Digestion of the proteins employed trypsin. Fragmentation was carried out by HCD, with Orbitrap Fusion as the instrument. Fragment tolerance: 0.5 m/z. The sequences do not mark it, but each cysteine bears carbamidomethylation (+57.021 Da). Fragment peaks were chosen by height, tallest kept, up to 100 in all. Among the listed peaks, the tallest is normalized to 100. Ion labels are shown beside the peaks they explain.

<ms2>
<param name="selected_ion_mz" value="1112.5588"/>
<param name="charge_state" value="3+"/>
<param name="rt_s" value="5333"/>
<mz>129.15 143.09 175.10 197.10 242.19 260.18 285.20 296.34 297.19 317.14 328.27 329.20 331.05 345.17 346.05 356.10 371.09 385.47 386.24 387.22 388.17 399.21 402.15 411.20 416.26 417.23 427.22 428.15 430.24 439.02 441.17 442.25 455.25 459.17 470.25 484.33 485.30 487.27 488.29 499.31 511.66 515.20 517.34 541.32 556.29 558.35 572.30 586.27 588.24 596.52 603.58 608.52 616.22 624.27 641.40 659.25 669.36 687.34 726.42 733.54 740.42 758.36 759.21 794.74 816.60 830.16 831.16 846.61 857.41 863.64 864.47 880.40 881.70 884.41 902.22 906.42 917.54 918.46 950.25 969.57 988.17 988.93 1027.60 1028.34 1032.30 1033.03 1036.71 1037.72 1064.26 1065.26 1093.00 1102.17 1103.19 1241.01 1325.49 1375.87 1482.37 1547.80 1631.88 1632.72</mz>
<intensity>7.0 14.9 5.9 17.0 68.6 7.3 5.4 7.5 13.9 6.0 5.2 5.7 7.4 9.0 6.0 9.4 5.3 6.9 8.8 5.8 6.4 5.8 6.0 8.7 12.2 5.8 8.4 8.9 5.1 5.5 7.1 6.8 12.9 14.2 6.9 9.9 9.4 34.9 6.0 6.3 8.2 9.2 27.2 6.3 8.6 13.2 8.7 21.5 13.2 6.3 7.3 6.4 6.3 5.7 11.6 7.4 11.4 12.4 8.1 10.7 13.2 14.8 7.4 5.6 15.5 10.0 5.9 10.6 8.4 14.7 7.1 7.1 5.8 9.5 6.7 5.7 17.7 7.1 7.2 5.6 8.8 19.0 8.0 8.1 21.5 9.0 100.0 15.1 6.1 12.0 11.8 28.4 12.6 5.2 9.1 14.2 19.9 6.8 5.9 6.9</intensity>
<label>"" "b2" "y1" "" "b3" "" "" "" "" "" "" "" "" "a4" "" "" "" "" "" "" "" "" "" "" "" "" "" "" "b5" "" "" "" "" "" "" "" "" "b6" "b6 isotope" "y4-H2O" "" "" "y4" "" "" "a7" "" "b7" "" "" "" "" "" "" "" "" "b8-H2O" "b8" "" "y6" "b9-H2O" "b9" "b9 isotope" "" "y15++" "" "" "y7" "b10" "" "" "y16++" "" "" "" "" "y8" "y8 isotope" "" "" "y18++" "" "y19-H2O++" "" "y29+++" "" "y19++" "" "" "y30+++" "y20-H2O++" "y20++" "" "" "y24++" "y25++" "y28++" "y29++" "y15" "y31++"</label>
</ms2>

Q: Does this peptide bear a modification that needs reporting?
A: None.

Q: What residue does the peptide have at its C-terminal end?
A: That is arginine (R).

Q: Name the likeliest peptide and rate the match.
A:
1. AAVMGGVTAVFEMPNTKPNTDSAEAITDKLTR - almost certain, 99%

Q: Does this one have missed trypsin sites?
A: Cleavage did not occur after K29; the total is 1.

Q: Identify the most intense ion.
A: Ion y19++ is the peak at m/z 1036.71: the last 19 residues (PNTKPNTDSAEAITDKLTR), charge 2+.

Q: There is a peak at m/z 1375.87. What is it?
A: m/z 1375.87 is y25++: the last 25 residues (TAVFEMPNTKPNTDSAEAITDKLTR), charge 2+.

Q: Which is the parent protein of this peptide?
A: Dihydroorotase (HKX05_10005, A0A7Y7URS3, Sphingomonas sanguinis), residues 78 to 109; the same sequence is also encoded elsewhere (other genes: 3).